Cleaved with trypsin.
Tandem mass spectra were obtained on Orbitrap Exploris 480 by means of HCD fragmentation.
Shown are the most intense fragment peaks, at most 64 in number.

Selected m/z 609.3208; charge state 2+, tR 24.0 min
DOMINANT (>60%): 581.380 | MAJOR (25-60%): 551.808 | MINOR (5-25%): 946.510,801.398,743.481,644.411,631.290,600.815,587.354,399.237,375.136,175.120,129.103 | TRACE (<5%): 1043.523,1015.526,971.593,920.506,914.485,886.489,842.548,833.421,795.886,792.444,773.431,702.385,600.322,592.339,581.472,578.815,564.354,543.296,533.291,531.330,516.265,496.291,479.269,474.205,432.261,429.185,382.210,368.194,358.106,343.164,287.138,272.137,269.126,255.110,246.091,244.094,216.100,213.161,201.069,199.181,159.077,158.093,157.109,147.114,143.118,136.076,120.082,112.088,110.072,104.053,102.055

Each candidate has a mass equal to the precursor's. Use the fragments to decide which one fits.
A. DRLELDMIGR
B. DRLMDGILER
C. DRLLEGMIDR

Option B. Matches among the b and y ions: 6 for A, 12 for B and 6 for C.

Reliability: 99%
Assignments: 175.120: y1+ +R; 587.354: y5+; 702.385: y6+ +D; 833.421: y7+ +M; 946.510: y8+ +L; 551.808: y9++ +R; 272.137: b2+ +DR; 516.265: b4+ +LM; 631.290: b5+ +D; 801.398: b7+ +GI; 914.485: b8+ +L; 1043.523: b9+ +E; 157.109: y1-H2O+; 158.093: y1-NH3+; 287.138: y2-NH3+; 399.237: y3-H2O+; 543.296: y9-NH3++; 255.110: b2-NH3+; 368.194: b3-NH3+; 886.489: a8+; 1015.526: a9+; 600.322: precursor-H2O++; 600.815: precursor-NH3++; 102.055: imm. E; 104.053: imm. M; 112.088: imm. R-NH3
Likely also present: MNEVVIVSAVR (2+), giving 246.091: b2+; 375.136: b3+; 432.261: y4+; 474.205: b4+; 531.330: y5+; 644.411: y6+; 743.481: y7+; 842.548: y8+; 971.593: y9+